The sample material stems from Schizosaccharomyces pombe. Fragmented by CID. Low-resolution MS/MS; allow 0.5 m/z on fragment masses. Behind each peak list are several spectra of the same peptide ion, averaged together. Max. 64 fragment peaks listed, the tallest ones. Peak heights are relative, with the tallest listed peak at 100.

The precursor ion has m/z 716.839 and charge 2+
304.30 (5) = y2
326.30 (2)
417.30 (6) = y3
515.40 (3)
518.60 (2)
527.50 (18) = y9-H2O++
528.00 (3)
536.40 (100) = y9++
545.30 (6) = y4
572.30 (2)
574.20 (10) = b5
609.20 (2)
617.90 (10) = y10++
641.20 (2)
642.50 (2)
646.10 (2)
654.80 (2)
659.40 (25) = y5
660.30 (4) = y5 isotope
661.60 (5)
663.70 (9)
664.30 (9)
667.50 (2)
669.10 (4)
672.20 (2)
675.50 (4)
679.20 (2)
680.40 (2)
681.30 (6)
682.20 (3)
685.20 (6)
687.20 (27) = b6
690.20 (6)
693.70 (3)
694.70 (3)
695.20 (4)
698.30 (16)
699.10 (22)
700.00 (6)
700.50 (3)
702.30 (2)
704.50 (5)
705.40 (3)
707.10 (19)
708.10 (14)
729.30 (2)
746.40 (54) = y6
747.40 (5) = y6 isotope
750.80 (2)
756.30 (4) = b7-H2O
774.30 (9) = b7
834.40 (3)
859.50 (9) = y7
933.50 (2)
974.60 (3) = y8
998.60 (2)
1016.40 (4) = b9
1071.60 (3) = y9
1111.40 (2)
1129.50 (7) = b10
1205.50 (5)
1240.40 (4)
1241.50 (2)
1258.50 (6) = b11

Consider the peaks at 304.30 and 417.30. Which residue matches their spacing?
Difference 113.00, in line with leucine or isoleucine (L/I) (residue mass 113.08).

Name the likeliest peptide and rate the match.
Q[Gln->pyro-Glu]SYPDLSNQLER
Reliability: firm

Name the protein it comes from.
Probable transketolase (SPBC2G5.05, Q9URM2), residues 325 to 336.

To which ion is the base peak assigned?
What appears at m/z 536.40 is y9++, namely the last 9 residues (PDLSNQLER), charge 2+.